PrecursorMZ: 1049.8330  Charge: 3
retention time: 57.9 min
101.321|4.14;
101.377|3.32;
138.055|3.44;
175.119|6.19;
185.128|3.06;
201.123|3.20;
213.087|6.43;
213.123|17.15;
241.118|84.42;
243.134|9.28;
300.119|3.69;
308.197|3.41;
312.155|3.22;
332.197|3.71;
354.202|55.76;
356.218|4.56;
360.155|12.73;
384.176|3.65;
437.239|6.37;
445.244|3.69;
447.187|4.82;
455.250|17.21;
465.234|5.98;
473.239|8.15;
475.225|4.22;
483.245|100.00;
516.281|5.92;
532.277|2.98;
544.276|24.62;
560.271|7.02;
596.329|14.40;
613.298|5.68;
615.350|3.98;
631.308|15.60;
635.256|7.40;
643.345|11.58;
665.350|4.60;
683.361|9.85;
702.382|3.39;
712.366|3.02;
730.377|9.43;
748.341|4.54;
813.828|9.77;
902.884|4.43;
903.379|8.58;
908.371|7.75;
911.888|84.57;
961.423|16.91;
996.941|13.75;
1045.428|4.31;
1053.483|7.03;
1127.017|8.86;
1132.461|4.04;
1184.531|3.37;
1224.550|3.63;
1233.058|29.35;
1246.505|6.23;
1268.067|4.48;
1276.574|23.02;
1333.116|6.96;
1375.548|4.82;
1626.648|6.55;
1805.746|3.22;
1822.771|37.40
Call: (+26)-VDLEISPDFLAVPVGGHENSHC(cam)IC(cam)GNER
Conf.: strong
Bonds covered: 21 of 27
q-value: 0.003
Protein: Pregnancy zone protein (Pzp, Q61838)
Precursor neutral mass: 3146.477 Da
Fragment assignments: 483.245 [b(4)], 911.888 [y(16) 2+], 241.118 [b(2)], 354.202 [b(3)], 1822.771 [y(16)], 1233.058 [y(22) 2+], 544.276 [PDFLA internal], 1276.574 [y(23) 2+], 455.250 [a(4)], 213.123 [a(2)], 961.423 [y(17) 2+], 596.329 [b(5)], 996.941 [y(18) 2+], 360.155 [PDF internal], 643.345 [PDFLAV internal], 683.361 [b(6)], 813.828 [y(14) 2+], 243.134 [LE internal], 1127.017 [y(20) 2+], 903.379 [y(16)-NH3 2+], 473.239 [PDFL internal], 908.371 [y(7)], 635.256 [y(5)], 1053.483 [y(19) 2+], 1333.116 [y(24) 2+], 1626.648 [y(14)], 213.087 [PD internal], 1246.505 [y(10)], 175.119 [y(1)], 465.234 [b(4)-H2O], 1375.548 [y(11)], 447.187 [SPDF internal], 665.350 [b(6)-H2O], 356.218 [LEI internal], 748.341 [y(6)], 1268.067 [y(23)-NH3 2+], 902.884 [y(16)-H2O 2+], 1045.428 [y(8)], 475.225 [y(4)], 1132.461 [y(9)], 332.197 [FLA internal], 300.119 [SPD internal], 1224.550 [y(22)-NH3 2+], 1184.531 [y(21) 2+], 1805.746 [y(16)-NH3], 201.123 [IS internal], 185.128 [LA internal]

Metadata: The sample analysed here came from Mus musculus. Protease for the digest: trypsin. Tandem mass spectra were obtained by HCD.